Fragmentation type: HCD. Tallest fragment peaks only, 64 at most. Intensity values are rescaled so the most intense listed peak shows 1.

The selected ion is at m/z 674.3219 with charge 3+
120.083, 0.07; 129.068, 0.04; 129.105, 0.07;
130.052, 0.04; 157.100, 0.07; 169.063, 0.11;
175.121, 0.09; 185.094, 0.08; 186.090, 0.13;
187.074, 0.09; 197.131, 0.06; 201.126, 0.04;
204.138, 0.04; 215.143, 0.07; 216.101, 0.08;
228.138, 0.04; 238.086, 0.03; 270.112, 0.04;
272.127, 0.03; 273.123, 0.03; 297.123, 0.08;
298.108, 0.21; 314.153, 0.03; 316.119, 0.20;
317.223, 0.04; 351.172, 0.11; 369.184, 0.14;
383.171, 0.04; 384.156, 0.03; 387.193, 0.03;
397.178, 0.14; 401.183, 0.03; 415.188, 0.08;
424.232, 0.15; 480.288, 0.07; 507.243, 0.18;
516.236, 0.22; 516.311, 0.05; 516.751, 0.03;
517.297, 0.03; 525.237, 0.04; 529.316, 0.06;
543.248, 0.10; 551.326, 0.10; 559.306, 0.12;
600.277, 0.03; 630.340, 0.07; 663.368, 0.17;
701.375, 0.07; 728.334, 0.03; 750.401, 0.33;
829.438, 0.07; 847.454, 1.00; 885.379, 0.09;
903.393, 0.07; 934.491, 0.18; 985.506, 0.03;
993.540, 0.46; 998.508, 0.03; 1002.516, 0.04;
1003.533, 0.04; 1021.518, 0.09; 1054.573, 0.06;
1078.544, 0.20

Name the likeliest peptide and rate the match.
1) EGEVQGQSQGSSPSFNNLR 99%

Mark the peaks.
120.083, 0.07 [Imm-F]; 129.068, 0.04 [?]; 129.105, 0.07 [?];
130.052, 0.04 [?]; 157.100, 0.07 [internal-SP-CO]; 169.063, 0.11 [b2-H2O];
175.121, 0.09 [y1]; 185.094, 0.08 [internal-SP]; 186.090, 0.13 [internal-QG];
187.074, 0.09 [b2]; 197.131, 0.06 [?]; 201.126, 0.04 [?];
204.138, 0.04 [?]; 215.143, 0.07 [?]; 216.101, 0.08 [internal-QS];
228.138, 0.04 [internal-VQ]; 238.086, 0.03 [?]; 270.112, 0.04 [?];
272.127, 0.03 [internal-SSP]; 273.123, 0.03 [internal-GQS]; 297.123, 0.08 [?];
298.108, 0.21 [b3-H2O]; 314.153, 0.03 [internal-QGQ]; 316.119, 0.20 [b3];
317.223, 0.04 [?]; 351.172, 0.11 [?]; 369.184, 0.14 [?];
383.171, 0.04 [?]; 384.156, 0.03 [?]; 387.193, 0.03 [a4];
397.178, 0.14 [b4-H2O]; 401.183, 0.03 [internal-QGQS]; 415.188, 0.08 [b4];
424.232, 0.15 [y7^2]; 480.288, 0.07 [?]; 507.243, 0.18 [?];
516.236, 0.22 [?]; 516.311, 0.05 [?]; 516.751, 0.03 [?];
517.297, 0.03 [?]; 525.237, 0.04 [b5-H2O]; 529.316, 0.06 [?];
543.248, 0.10 [b5]; 551.326, 0.10 [?]; 559.306, 0.12 [?];
600.277, 0.03 [b6]; 630.340, 0.07 [?]; 663.368, 0.17 [y5];
701.375, 0.07 [?]; 728.334, 0.03 [b7]; 750.401, 0.33 [y6];
829.438, 0.07 [y7-H2O]; 847.454, 1.00 [y7]; 885.379, 0.09 [?];
903.393, 0.07 [?]; 934.491, 0.18 [y8]; 985.506, 0.03 [?];
993.540, 0.46 [?]; 998.508, 0.03 [?]; 1002.516, 0.04 [?];
1003.533, 0.04 [?]; 1021.518, 0.09 [y9]; 1054.573, 0.06 [?];
1078.544, 0.20 [y10]

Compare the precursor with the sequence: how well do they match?
The theoretical value, m/z 674.3155, yields a relative error of +9.5 ppm.

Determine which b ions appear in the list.
b2, b3, b4, b5, b6 and b7.

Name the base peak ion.
The ion at m/z 847.454 is y7, corresponding to the last 7 residues (PSFNNLR), charge 1+.

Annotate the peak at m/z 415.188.
m/z: 415.188 | Ion: b4 | Description: the first 4 residues (EGEV), charge 1+